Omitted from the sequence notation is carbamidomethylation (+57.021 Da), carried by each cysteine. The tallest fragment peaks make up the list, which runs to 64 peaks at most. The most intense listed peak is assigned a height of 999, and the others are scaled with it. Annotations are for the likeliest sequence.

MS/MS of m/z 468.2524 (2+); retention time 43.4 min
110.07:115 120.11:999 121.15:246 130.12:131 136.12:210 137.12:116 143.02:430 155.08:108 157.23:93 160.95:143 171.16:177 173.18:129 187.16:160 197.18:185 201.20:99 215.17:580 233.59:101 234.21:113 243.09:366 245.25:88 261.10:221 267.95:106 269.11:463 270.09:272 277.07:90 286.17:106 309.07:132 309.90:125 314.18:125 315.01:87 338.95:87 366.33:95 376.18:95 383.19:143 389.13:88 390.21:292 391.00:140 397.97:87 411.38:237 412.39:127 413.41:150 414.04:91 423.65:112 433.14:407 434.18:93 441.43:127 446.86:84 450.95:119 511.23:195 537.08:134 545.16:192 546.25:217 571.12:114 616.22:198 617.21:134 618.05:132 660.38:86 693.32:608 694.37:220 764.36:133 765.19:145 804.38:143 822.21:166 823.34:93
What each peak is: {"155.08": "y1", "270.09": "y2", "433.14": "y3", "546.25": "y4", "693.32": "y5", "243.09": "b2", "390.21": "b3", "804.38": "y6-H2O", "215.17": "a2", "120.11": "immonium F", "136.12": "immonium Y", "434.18": "y3 iso1", "694.37": "y5 iso1"}
Top hit: LEFLYDK(+8.01)
Estimated probability: 99%
Modified residues: a heavy SILAC label on K7 | Chemical formula: C39[13C]6H66N6[15N]2O13 | Precursor mass error: +1.2 ppm | Bonds covered: 5 of 6 | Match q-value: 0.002 | Precursor neutral mass: 934.490 Da

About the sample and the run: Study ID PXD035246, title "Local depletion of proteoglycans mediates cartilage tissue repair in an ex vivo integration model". The sample analysed here came from Sus scrofa domesticus. Explants homogenized in Tris with inhibitors, reduced with DTT, alkylated with iodoacetamide, GuHCl resuspension, trypsin digestion, C18 SPE; nanoLC on 50 cm EASY-Spray C18, 60 min gradient, Orbitrap Fusion Lumos DDA with CID ion-trap MS2. The protease here was trypsin. Data were collected with HCD fragmentation on Orbitrap Fusion Lumos. The fragment scans are low resolution (about ±0.5 m/z).